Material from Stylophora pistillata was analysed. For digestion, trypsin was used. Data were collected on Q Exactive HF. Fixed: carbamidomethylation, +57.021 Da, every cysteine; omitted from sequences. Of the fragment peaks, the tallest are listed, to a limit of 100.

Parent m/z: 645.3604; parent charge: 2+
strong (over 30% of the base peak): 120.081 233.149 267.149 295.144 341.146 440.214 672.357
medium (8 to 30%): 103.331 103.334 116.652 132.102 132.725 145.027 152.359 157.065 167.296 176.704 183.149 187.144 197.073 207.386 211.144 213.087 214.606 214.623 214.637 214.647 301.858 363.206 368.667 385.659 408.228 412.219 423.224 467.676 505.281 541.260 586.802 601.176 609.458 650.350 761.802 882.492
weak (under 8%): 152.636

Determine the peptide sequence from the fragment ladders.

Precursor neutral mass is 1288.706 Da (m/z 645.3604, charge state 2+).

Reading the y ions from the C-terminus, with water plus a proton (19.018) as the start:
y1 132.102: +113.084 = L/I
y2 233.149: +101.047 = T
y? 672.357: +439.208 = a gap that this step does not resolve
y? 882.492: +210.135 = a gap consistent with L/I + P
Gap from the last y ion to MH+: 407.22 = a gap that this step does not resolve

b ladder from the N-terminus, baseline proton = 1.007:
b2 295.144: +294.137 = tentatively F + F
b3 408.228: +113.084 = L/I
b4 505.281: +97.053 = P

Joining the ladders at b 505.281 and y 672.357: 113.08 = L/I

Combined: (294.137 Da)LPL(439.208 Da)TL. These steps give only the mass of each gap. L stands for leucine or isoleucine, which have the same mass.

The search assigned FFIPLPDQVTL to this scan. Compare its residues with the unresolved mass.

The gap of 294.137 is FF, calculated 294.137.
The gap of 439.208 is PDQV, calculated 439.207.
Peptide mass: 1288.707 Da (calculated).

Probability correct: 99%
Matched peaks:
  132.102 y(1) +L
  233.149 y(2) +T
  672.357 y(6)
  882.492 y(8) +PL
  295.144 b(2) +FF
  408.228 b(3) +I
  505.281 b(4) +P
  267.149 a(2)
  183.149 IP-28 internal
  211.144 IP internal
  213.087 PD internal
  341.146 PDQ internal
  423.224 PLPD internal
  440.214 PDQV internal
  541.260 PDQVT internal
  650.350 PLPDQV internal
  120.081 Imm-F